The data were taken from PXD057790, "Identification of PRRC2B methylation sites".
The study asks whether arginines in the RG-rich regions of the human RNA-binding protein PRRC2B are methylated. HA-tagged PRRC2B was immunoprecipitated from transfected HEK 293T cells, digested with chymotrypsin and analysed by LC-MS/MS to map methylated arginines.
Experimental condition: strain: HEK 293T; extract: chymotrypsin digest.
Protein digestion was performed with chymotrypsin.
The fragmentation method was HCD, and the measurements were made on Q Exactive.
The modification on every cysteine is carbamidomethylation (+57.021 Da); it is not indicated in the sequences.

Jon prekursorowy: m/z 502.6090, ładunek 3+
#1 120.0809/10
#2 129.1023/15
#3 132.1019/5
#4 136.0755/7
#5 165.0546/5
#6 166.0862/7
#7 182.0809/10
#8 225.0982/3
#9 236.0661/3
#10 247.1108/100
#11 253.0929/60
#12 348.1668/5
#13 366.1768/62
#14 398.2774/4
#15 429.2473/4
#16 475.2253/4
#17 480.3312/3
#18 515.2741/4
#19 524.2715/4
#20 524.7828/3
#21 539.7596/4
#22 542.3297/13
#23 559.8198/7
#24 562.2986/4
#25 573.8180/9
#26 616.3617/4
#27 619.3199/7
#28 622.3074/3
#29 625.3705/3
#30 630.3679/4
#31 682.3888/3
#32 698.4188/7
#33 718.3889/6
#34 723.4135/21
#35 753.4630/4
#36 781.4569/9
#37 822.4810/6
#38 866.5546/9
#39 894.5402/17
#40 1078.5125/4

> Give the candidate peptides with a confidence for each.
DHIPVGVGSKGVIPM, confident

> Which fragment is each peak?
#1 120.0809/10 unknown
#2 129.1023/15 unknown
#3 132.1019/5 unknown
#4 136.0755/7 unknown
#5 165.0546/5 unknown
#6 166.0862/7 unknown
#7 182.0809/10 unknown
#8 225.0982/3 a2
#9 236.0661/3 unknown
#10 247.1108/100 y2
#11 253.0929/60 b2
#12 348.1668/5 b3-H2O
#13 366.1768/62 b3
#14 398.2774/4 internal KGVI
#15 429.2473/4 unknown
#16 475.2253/4 unknown
#17 480.3312/3 unknown
#18 515.2741/4 b11-H2O²⁺
#19 524.2715/4 unknown
#20 524.7828/3 unknown
#21 539.7596/4 unknown
#22 542.3297/13 unknown
#23 559.8198/7 unknown
#24 562.2986/4 b5
#25 573.8180/9 b12²⁺
#26 616.3617/4 unknown
#27 619.3199/7 b6
#28 622.3074/3 unknown
#29 625.3705/3 unknown
#30 630.3679/4 unknown
#31 682.3888/3 unknown
#32 698.4188/7 unknown
#33 718.3889/6 b7
#34 723.4135/21 unknown
#35 753.4630/4 unknown
#36 781.4569/9 unknown
#37 822.4810/6 unknown
#38 866.5546/9 unknown
#39 894.5402/17 unknown
#40 1078.5125/4 unknown

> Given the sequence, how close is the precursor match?
The m/z should be 502.6097 in theory, so the error is -1.3 ppm.

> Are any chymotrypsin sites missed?
None present.

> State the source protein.
RNA-splicing ligase RtcB homolog (RTCB, Q9Y3I0), residues 149 to 163.